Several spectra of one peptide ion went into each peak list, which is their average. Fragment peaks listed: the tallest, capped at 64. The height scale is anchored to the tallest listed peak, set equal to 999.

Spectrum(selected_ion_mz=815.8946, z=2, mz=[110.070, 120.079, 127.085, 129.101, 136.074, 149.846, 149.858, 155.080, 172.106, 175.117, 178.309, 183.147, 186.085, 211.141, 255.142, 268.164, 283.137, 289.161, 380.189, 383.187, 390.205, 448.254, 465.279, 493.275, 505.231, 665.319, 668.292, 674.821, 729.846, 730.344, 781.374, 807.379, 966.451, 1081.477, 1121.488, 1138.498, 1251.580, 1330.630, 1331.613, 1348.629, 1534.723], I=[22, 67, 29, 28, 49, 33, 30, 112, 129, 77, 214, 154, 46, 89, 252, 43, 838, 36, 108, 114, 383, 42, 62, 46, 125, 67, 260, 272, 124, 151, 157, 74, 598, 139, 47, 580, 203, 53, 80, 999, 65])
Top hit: PGQPLGDGQIYDTNR, 99%
Formula: C69H107N21O25
Monoisotopic mass: 1629.7747 Da
Intensity explained: 90%
Protein match: Molybdopterin molybdenumtransferase (moeA, P12281)
Organism: Escherichia coli
Residues the ladder does not order: P1-G2, G8-Q9
Annotated peaks: y1 at 175.117; y2 at 289.161; y3 at 390.205; y4 at 505.231; y5 at 668.292; y6 at 781.374; y8 at 966.451; y9 at 1081.477; y10 at 1138.498; y11 at 1251.580; y12 at 1348.629; y12(2+) at 674.821; b2 at 155.080; b3 at 283.137; b4 at 380.189; b5 at 493.275; b7 at 665.319; y12-18 at 1330.630; y12-17 at 1331.613; y13-18(2+) at 729.846; y13-17(2+) at 730.344; a2 at 127.085; a3 at 255.142; a5 at 465.279; precursor-17(2+) at 807.379; int(PL-28) at 183.147; int(GQ) at 186.085; int(PL) at 211.141; int(PLG) at 268.164; int(PLGD) at 383.187; immonium Y at 136.074

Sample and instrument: Species: Escherichia coli. Fragmentation type: HCD.